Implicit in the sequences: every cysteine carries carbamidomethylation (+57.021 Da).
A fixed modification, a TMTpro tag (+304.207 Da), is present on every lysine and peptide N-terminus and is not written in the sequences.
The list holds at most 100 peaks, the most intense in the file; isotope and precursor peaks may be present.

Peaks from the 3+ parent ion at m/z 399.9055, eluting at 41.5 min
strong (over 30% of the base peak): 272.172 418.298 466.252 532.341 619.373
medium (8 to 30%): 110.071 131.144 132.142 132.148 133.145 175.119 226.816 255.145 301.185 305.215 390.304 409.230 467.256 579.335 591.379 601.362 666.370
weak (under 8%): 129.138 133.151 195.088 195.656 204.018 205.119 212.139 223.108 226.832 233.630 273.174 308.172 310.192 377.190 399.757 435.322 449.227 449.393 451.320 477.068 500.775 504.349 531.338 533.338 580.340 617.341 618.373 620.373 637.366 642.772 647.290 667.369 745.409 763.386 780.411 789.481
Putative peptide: LNSLGHPR (confident)
Modifications: only the fixed ones
Monoisotopic mass: 1196.6950 Da
Precursor mass error: -0.3 ppm
Explained intensity: 85%
Bonds covered: 7 of 7
Residues the ladder does not order: none
Annotated peaks: 110.07 H immonium, 129.14 tag reporter, 131.14 tag reporter, 132.14 tag reporter, 132.15 tag reporter, 133.15 tag reporter, 133.15 tag reporter, 175.12 y1, 195.09 int(GH), 205.12 y3++, 233.63 y4++, 255.15 y2-NH3, 272.17 y2, 273.17 y2 isotope, 305.22 cleaved tag, 308.17 int(LGH), 390.30 a1, 409.23 y3, 418.30 b1, 449.23 y4-NH3, 466.25 y4, 467.26 y4 isotope, 504.35 a2, 532.34 b2, 579.34 y5, 580.34 y5 isotope, 591.38 a3, 601.36 b3-H2O, 619.37 b3, 620.37 b3 isotope, 666.37 y6, 667.37 y6 isotope, 763.39 y7-NH3, 780.41 y7, 789.48 b5

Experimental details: The protease used was trypsin. Recorded on Orbitrap Fusion Lumos.